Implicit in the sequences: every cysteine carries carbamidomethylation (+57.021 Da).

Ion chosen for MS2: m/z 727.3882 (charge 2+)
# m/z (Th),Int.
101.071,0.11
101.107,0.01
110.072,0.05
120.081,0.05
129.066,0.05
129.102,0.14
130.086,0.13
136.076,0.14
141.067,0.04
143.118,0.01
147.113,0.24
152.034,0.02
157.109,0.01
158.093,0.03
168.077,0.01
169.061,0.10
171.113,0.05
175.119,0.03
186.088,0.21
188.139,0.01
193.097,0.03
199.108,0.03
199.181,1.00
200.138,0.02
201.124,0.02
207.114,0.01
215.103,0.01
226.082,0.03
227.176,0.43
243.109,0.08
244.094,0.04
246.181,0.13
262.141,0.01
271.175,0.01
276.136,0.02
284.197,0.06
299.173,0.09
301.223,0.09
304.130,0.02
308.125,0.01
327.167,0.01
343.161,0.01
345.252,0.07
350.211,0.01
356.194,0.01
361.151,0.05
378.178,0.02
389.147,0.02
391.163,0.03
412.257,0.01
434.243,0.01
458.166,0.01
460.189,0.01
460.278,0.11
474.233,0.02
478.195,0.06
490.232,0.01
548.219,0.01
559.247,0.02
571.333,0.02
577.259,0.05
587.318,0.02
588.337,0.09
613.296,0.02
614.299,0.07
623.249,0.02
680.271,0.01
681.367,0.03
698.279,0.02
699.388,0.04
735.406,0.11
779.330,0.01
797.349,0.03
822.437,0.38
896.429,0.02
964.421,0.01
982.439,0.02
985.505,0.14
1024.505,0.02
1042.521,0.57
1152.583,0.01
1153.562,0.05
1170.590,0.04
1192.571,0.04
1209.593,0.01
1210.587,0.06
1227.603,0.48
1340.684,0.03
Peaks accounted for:
101.071 → Q immonium
101.107 → K immonium
120.081 → F immonium
129.102 → y1-H2O
130.086 → y1-NH3
136.076 → Y immonium
143.118 → internal LG-CO
147.113 → y1
158.093 → internal GQ-CO
171.113 → internal LG
186.088 → internal GQ
199.181 → a2
215.103 → internal DV
227.176 → b2
243.109 → internal GQG
244.094 → internal QD
246.181 → y2
276.136 → internal FQ
284.197 → b3
299.173 → internal LGQ
308.125 → internal GYS
343.161 → internal QDV
345.252 → y3
356.194 → internal LGQG
391.163 → internal FQD
412.257 → b4
460.278 → y4
478.195 → internal SFQD
490.232 → internal FQDV
588.337 → y5
614.299 → y11 2+
735.406 → y6
822.437 → y7
985.505 → y8
1024.505 → y9-H2O
1042.521 → y9
1153.562 → y10-NH3
1170.590 → y10
1209.593 → y11-H2O
1210.587 → y11-NH3
1227.603 → y11
1340.684 → y12
Possible peptides:
1) LLGQGYSFQDVVK - 99%
Chemical formula: C67H104N16O20; Calculated monoisotopic mass: 1452.7613 Da; Precursor mass error: +0.4 ppm; Intensity explained: 82%; Bonds covered: 12 of 12; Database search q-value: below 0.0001; Source protein: Glycerol-3-phosphate dehydrogenase [NAD(P)+] (gpsA, A0AAJ5SL08); Order taken from the database: none

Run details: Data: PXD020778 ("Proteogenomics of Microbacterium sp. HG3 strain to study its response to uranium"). The sample comes from Microbacterium sp. Sample conditions: strain: HG3. Digestion of the proteins employed trypsin. Spectrometer: Q Exactive HF.